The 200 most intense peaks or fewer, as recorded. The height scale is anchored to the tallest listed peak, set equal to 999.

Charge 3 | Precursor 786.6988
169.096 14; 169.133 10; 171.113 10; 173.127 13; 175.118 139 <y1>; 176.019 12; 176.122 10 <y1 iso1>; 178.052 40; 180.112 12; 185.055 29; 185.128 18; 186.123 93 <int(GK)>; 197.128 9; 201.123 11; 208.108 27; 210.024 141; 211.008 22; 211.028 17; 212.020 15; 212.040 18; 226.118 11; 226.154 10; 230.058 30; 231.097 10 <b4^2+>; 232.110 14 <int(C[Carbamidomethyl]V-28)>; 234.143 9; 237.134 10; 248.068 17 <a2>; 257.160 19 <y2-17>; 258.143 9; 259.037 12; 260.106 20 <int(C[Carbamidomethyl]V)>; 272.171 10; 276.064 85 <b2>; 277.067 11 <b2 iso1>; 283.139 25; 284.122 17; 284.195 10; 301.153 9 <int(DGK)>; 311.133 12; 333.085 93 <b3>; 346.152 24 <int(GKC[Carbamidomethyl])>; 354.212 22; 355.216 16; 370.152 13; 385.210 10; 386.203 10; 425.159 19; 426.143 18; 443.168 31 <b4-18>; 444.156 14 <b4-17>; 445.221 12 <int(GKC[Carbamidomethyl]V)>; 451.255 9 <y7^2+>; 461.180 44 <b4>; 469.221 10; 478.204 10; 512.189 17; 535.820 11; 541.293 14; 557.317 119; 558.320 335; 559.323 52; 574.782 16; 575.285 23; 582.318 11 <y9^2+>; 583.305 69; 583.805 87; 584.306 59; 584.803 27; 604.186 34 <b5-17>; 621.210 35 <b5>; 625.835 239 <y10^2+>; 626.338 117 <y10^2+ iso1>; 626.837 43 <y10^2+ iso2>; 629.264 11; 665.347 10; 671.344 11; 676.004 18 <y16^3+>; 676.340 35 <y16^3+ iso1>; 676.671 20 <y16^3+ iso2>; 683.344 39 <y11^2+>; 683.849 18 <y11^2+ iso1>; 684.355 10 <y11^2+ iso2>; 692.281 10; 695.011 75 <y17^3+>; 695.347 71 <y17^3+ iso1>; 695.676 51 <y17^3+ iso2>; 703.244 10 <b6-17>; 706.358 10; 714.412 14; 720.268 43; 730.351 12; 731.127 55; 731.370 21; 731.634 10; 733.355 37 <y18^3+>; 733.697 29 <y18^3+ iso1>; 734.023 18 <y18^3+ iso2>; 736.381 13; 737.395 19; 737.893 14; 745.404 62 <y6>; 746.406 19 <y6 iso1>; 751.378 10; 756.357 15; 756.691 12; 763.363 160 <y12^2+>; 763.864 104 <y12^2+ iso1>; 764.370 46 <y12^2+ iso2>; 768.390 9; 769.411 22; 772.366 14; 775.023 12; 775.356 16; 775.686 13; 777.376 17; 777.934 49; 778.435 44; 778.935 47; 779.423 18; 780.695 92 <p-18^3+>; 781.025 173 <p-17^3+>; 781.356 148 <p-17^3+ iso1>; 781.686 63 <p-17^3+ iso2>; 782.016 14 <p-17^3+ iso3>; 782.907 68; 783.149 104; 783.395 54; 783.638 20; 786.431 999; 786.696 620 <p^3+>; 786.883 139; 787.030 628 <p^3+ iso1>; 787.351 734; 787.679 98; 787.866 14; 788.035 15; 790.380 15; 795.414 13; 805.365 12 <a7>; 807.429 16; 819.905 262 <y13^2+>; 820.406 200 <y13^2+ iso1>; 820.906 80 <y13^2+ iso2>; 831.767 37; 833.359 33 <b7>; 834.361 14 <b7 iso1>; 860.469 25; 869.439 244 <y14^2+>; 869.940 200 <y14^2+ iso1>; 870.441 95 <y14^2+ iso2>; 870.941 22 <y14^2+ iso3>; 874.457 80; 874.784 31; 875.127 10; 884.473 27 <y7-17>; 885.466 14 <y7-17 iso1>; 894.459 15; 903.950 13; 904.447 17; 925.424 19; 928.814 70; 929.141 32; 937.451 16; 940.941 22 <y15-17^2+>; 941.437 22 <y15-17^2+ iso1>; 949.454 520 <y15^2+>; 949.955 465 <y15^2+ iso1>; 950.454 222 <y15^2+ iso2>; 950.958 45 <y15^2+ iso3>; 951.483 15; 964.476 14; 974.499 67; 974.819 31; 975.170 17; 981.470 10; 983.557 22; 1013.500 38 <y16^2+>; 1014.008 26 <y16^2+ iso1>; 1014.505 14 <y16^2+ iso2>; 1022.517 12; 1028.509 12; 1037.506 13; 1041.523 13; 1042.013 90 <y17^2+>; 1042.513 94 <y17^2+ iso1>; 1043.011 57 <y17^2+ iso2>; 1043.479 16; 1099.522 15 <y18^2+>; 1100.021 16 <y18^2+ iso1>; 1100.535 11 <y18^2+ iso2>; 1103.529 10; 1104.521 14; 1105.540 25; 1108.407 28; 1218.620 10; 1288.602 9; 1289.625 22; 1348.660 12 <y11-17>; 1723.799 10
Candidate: C[Carbamidomethyl]DGKC[Carbamidomethyl]VIC[Carbamidomethyl]DSYVRPC[Carbamidomethyl]TLVR (confidence 0.99)
Mods: carbamidomethylation on C1, carbamidomethylation on C5, carbamidomethylation on C8 and carbamidomethylation on C15
Monoisotopic mass: 2357.0749 Da
Bond coverage: 13 of 18
From protein: PHD finger-like domain-containing protein 5A (Phf5a, P83870)
Taxon: Mus musculus
Precursor neutral mass: 2357.075 Da

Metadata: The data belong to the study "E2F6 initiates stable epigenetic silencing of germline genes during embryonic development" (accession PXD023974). Source species: Mus musculus. Sample conditions: strain: E14TG2a embryonic stem cells; material: nuclear extract; genotype: 3xHA-E2F6 expressing; treatment: anti-HA immunoprecipitation. Tandem mass spectra were obtained on Q Exactive Plus.